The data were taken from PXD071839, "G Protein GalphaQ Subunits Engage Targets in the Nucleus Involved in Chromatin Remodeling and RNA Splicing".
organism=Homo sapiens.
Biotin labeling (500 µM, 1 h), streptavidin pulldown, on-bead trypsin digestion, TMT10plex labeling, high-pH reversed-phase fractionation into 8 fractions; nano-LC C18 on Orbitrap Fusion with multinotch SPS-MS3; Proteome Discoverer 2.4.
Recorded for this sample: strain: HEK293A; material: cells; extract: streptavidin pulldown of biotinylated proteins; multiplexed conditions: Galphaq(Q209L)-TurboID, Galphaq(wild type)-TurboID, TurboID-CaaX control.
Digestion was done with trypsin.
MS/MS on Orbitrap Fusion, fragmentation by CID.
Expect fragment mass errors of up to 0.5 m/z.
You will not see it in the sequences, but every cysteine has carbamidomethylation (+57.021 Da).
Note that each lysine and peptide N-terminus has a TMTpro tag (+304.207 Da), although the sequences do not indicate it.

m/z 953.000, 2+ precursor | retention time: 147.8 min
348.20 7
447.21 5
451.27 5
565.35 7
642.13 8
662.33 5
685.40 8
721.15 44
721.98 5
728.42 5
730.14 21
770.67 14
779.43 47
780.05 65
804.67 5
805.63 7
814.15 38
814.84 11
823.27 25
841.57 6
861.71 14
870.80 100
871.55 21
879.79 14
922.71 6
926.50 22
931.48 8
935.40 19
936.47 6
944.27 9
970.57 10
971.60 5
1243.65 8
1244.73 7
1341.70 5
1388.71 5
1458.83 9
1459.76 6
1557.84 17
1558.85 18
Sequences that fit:
1. FIYLEDGTGSAVSLE (prob. 0.99)
Chemical formula: C80[13C]7H134N16[15N]2O29 | Share of listed intensity explained: 23% | Source protein: Tumor necrosis factor receptor superfamily member 10A (TNFRSF10A, O00220) | Position in protein: 454-468 | Taxon: Homo sapiens | Observed mass: 1903.985 Da | Order taken from the database: F1-I2, D6-T8, G9-A11, S13-E15
Interpreted peaks:
m/z 348.20: y3
m/z 447.21: y4
m/z 565.35: b2
m/z 662.33: y7
m/z 728.42: b3
m/z 841.57: b4
m/z 935.40: y10
m/z 936.47: y10 13C
m/z 944.27: prec-H2O++
m/z 970.57: b5
m/z 971.60: b5 13C
m/z 1243.65: b8
m/z 1244.73: b8 13C
m/z 1458.83: b11
m/z 1459.76: b11 13C
m/z 1557.84: b12
m/z 1558.85: b12 13C